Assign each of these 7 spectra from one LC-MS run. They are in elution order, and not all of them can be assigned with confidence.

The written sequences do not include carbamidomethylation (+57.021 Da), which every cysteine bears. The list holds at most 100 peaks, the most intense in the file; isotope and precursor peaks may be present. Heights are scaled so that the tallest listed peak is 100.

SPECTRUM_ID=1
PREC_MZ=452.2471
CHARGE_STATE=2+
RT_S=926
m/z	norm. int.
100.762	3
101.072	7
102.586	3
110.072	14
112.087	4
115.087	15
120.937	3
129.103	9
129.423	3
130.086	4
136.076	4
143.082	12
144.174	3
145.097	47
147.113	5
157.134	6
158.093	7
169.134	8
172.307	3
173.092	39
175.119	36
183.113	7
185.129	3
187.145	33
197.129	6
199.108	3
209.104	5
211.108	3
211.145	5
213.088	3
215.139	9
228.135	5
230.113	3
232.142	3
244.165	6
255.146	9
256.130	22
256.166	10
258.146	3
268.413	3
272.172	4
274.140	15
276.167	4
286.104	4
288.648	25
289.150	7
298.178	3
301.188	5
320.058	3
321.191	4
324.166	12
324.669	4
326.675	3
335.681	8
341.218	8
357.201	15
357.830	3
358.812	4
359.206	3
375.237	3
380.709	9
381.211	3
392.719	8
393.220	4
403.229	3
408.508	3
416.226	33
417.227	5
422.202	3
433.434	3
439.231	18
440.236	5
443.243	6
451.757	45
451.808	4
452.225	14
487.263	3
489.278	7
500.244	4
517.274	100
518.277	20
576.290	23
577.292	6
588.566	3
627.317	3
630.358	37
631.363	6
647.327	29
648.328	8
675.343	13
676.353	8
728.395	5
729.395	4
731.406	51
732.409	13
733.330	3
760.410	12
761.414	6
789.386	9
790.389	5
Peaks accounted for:
  175.119 y(1)+
  416.226 y(7)++
  647.327 y(5)+
  288.648 y(4)++
  576.290 y(4)+
  439.231 y(3)+
  115.087 a(2)+
  110.072 H immonium
  143.082 b(2)+
  324.166 y(5)++
  760.410 y(6)+
  256.166 b(3)+
  380.709 y(6)++
  648.328 y(5)+ 13C
  289.150 y(4)++ 13C
  158.093 y(1)-NH3+
  761.414 y(6)+ 13C
  577.292 y(4)+ 13C
  440.236 y(3)+ 13C
  112.087 R-NH3 immonium
  136.076 Y immonium
  276.167 y(2)+
  324.669 y(5)++ 13C
  381.211 y(6)++ 13C
  422.202 y(3)-NH3+
Peptide: AALAHYTR at M+1
Chance of being right: 99%

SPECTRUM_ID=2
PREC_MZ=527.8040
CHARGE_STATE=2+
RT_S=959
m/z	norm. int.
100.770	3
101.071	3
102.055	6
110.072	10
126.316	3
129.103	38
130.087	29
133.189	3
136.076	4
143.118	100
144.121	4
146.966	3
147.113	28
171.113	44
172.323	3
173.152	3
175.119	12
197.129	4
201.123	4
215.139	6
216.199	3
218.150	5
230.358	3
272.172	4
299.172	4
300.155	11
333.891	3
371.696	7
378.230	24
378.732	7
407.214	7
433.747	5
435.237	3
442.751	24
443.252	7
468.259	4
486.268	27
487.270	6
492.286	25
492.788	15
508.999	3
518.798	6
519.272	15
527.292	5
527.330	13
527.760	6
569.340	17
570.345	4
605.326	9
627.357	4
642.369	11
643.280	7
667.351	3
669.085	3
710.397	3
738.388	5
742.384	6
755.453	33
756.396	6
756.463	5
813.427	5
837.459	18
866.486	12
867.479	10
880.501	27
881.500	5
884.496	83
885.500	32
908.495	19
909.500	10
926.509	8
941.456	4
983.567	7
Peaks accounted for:
  143.118 a(2)+
  884.496 y(9)+
  171.113 b(2)+
  129.103 y(1)-H2O+
  755.453 y(8)+
  885.500 y(9)+ 13C
  130.087 y(1)-NH3+
  147.113 y(1)+
  880.501 a(10)+
  486.268 y(6)+
  492.286 y(10)++
  378.230 y(8)++
  442.751 y(9)++
  908.495 b(10)+
  837.459 b(9)+
  569.340 b(5)+
  492.788 y(10)++ 13C
  866.486 y(9)-H2O+
  642.369 y(7)+
  300.155 b(3)+
  909.500 b(10)+ 13C
  378.732 y(8)++ 13C
  983.567 y(10)+
  443.252 y(9)++ 13C
  518.798 p-H2O++
  487.270 y(6)+ 13C
  102.055 E immonium
  218.150 y(2)+
  756.463 y(8)+ 13C
  881.500 a(10)+ 13C
  433.747 y(9)-H2O++
  144.121 a(2)+ 13C
  570.345 b(5)+ 13C
  201.123 y(2)-NH3+
Peptide: AVELRPGGGAK
Chance of being right: 99%

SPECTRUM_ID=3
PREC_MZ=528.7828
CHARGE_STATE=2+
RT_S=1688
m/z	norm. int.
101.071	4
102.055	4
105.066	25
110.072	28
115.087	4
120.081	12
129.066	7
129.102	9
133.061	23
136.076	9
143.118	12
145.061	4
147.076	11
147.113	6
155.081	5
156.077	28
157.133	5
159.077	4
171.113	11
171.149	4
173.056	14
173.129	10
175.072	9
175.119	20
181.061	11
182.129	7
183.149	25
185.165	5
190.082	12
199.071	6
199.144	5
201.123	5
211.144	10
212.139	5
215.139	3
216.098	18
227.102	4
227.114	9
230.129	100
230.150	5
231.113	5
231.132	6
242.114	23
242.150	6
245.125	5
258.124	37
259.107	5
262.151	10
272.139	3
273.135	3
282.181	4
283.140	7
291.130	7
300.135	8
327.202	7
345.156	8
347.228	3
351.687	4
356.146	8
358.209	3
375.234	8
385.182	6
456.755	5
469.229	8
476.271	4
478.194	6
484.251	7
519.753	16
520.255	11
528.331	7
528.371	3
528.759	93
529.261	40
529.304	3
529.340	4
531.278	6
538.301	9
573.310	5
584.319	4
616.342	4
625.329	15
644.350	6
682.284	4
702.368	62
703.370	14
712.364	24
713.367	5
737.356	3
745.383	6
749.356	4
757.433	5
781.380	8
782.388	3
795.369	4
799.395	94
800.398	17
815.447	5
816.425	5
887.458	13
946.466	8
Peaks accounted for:
  702.368 y(6)+
  242.114 b(3)+
  703.370 y(6)+ 13C
  129.102 y(1)-H2O+
  147.113 y(1)+
  815.447 y(7)+
  456.755 y(8)++
  102.055 E immonium
  476.271 y(4)+
  351.687 y(6)++
  145.061 b(2)+
  347.228 y(3)+
Peptide: SGPLPEEISK
Chance of being right: 85%

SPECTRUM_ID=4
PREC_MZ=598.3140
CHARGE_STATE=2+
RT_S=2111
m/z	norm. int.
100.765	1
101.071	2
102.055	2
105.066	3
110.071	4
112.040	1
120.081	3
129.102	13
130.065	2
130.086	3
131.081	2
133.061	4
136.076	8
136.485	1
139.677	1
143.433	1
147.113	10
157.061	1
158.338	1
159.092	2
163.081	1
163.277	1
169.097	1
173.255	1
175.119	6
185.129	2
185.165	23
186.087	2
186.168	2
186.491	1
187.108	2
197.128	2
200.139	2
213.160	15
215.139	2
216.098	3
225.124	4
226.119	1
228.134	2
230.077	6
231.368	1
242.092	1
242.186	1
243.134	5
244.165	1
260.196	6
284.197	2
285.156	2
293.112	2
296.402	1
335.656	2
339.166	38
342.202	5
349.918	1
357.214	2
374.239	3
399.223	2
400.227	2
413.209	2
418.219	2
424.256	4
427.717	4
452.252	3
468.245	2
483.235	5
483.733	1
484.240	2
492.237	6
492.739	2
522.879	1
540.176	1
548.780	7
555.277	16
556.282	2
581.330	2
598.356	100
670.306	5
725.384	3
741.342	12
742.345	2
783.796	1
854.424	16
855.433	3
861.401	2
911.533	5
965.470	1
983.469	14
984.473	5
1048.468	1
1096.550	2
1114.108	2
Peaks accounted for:
  185.165 a(2)+
  555.277 y(4)+
  854.424 y(7)+
  213.160 b(2)+
  983.469 y(8)+
  741.342 y(6)+
  548.780 y(9)++
  175.119 y(1)+
  492.237 y(8)++
  342.202 b(3)+
  984.473 y(8)+ 13C
  243.134 int LE
  670.306 y(5)+
  483.235 y(8)-H2O++
  427.717 y(7)++
  110.071 H immonium
  225.124 int LE-H2O
  855.433 y(7)+ 13C
  159.092 W immonium
  335.656 y(5)++
  418.219 y(3)+
  215.139 int LE-CO
  102.055 E immonium
  492.739 y(8)++ 13C
  185.129 int LA
  742.345 y(6)+ 13C
  556.282 y(4)+ 13C
  1096.550 y(9)+
  186.168 a(2)+ 13C
  483.733 y(8)-H2O++ 13C
Peptide: VLELADHGWR
Chance of being right: 99%

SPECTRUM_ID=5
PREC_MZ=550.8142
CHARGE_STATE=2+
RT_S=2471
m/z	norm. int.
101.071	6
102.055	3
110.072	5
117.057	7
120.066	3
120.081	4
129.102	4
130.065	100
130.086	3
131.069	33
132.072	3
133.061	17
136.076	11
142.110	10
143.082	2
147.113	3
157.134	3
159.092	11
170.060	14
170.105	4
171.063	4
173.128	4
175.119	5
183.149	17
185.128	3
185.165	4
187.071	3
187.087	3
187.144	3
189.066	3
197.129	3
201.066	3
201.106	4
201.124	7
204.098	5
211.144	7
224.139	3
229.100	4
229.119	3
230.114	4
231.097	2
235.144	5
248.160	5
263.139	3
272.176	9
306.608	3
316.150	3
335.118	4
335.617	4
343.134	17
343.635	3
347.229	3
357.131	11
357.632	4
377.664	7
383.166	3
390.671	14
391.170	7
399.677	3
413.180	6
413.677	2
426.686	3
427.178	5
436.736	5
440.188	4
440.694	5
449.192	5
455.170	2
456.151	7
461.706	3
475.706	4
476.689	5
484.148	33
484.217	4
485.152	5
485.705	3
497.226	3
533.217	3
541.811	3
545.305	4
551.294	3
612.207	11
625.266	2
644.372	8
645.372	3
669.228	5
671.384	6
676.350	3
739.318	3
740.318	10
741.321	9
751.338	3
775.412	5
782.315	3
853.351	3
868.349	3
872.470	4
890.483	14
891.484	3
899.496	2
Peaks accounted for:
  183.149 a(2)+
  890.483 y(8)+
  211.144 b(2)+
  248.160 y(2)+
  436.736 y(8)-H2O++
  872.470 y(8)-H2O+
  129.102 y(1)-H2O+
  676.350 y(6)+
  347.229 y(3)+
  541.811 p-H2O++
  891.484 y(8)+ 13C
  147.113 y(1)+
  130.086 y(1)-NH3+
Peptide: PLTIDDVVTK
Chance of being right: 80%

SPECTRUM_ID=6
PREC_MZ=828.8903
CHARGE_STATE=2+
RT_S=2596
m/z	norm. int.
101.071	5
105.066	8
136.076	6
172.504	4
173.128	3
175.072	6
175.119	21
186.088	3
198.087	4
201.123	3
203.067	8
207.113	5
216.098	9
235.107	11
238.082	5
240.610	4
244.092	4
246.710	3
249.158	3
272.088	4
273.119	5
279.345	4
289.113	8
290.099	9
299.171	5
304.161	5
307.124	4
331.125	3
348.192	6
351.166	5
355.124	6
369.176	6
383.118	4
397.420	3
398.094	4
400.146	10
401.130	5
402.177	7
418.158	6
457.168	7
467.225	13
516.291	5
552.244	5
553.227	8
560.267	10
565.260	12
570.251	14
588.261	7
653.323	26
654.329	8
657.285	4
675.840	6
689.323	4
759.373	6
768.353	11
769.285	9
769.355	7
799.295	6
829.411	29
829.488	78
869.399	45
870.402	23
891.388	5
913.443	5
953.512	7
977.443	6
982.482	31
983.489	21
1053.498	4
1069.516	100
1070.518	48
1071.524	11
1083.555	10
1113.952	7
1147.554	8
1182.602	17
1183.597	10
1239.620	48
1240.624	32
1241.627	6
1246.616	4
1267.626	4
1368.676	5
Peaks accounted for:
  1069.516 y(9)+
  1239.620 y(11)+
  1070.518 y(9)+ 13C
  869.399 y(7)+
  1240.624 y(11)+ 13C
  982.482 y(8)+
  653.323 y(5)+
  870.402 y(7)+ 13C
  175.119 y(1)+
  983.489 y(8)+ 13C
  1182.602 y(10)+
  570.251 b(6)-H2O+
  467.225 y(3)+
  768.353 y(6)+
  1071.524 y(9)+ 13C2
  560.267 a(6)+
  400.146 b(4)-H2O+
  1183.597 y(10)+ 13C
  290.099 b(3)+
  216.098 int SQ
  203.067 b(2)+
  654.329 y(5)+ 13C
  769.355 y(6)+ 13C
  588.261 b(6)+
  457.168 b(5)-H2O+
  418.158 b(4)+
  1241.627 y(11)+ 13C2
  175.072 a(2)+
  136.076 Y immonium
  101.071 Q immonium
  273.119 int SQG
  299.171 int QGL
  304.161 y(2)+
  401.130 b(4)-NH3+
  657.285 b(7)-H2O+
  198.087 int SQ-H2O
  272.088 b(3)-H2O+
  186.088 int QG
  201.123 int LS
  173.128 int LS-CO
  331.125 int N(+0.98)SQ
Peptide: SN(+0.98)SQGLSLTDSVYER
Chance of being right: 99%

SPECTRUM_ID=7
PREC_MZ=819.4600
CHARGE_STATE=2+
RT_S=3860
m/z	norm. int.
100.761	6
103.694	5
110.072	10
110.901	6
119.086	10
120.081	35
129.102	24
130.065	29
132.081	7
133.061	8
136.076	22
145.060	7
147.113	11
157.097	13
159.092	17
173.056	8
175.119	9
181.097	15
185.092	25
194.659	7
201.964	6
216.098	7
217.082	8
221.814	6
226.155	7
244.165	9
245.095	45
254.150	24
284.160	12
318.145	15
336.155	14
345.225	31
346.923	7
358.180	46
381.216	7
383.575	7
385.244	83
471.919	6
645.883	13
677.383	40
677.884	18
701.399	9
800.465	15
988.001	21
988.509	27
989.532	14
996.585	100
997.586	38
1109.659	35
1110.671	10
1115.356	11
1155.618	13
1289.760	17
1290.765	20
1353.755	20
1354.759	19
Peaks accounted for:
  996.585 y(10)+
  358.180 int PM(+15.99)L
  677.383 y(13)++
  997.586 y(10)+ 13C
  1109.659 y(11)+
  345.225 y(3)+
  185.092 b(2)+
  1353.755 y(13)+
  1290.765 y(13)-CH4SO+ 13C
  1354.759 y(13)+ 13C
  677.884 y(13)++ 13C
  1289.760 y(13)-CH4SO+
  800.465 y(8)+
  157.097 a(2)+
  284.160 b(3)+
  1110.671 y(11)+ 13C
  701.399 y(7)+
  175.119 y(1)+
  381.216 b(4)+
Peptide: SPVPM(+15.99)LPVVAVADGLR at M+1
Chance of being right: 98%

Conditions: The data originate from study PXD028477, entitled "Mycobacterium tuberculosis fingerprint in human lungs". Species listed for the study: Homo sapiens and Mycobacterium tuberculosis H37Rv. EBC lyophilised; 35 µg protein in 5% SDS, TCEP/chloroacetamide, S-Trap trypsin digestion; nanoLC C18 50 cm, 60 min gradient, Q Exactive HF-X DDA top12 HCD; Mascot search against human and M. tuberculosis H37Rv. Sample conditions: material: exhaled breath condensate; extract: total protein, trypsin digest. Peptides were produced with trypsin as the protease. These spectra were measured on Q Exactive HF-X.